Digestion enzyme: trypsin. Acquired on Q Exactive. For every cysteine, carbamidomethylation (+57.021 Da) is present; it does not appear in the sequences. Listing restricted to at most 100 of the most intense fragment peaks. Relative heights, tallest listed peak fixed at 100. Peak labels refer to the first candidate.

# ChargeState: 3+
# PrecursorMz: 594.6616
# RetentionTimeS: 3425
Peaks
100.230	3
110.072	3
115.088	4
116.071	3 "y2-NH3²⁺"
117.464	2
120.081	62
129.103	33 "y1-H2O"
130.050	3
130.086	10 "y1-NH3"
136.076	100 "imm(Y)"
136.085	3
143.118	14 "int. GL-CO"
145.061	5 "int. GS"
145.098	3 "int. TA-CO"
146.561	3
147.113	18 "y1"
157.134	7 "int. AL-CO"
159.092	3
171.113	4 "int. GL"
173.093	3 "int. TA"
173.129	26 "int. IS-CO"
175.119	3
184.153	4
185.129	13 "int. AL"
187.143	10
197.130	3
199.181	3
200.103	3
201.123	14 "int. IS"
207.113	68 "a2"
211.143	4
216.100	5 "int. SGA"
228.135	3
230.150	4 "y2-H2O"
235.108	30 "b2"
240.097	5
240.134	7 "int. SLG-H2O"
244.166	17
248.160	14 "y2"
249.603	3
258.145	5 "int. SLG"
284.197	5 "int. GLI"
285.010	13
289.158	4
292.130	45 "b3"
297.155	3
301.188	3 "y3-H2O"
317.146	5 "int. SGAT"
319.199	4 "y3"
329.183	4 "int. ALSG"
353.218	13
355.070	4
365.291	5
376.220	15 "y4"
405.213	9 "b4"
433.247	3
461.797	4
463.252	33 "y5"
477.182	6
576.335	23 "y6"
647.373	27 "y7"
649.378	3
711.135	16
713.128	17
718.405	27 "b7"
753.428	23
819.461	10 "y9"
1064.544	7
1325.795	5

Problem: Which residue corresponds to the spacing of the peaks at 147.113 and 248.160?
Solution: A difference of 101.047 is observed; it matches threonine (T), residue mass 101.048.

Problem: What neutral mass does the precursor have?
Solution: Take the m/z, subtract 1.00728, multiply what remains by 3, and you get 1780.963 Da.

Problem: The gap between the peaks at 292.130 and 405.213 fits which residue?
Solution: The spacing comes out at 113.083. That corresponds to leucine or isoleucine (L/I), residue mass 113.084.

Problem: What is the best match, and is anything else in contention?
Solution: AYGLISLGSTTAALSGATK
Posterior probability: 0.99
Other contenders: nothing close

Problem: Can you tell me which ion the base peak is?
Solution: The peak at m/z 136.076 is the ion imm(Y), which here means the immonium ion of tyrosine.

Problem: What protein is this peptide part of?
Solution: Glutamate mutase epsilon subunit (glmE, S6A3L8, Treponema pedis), residues 304 to 322.

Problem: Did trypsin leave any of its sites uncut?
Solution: Zero missed sites.

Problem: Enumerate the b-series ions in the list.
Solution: b2, b3, b4 and b7.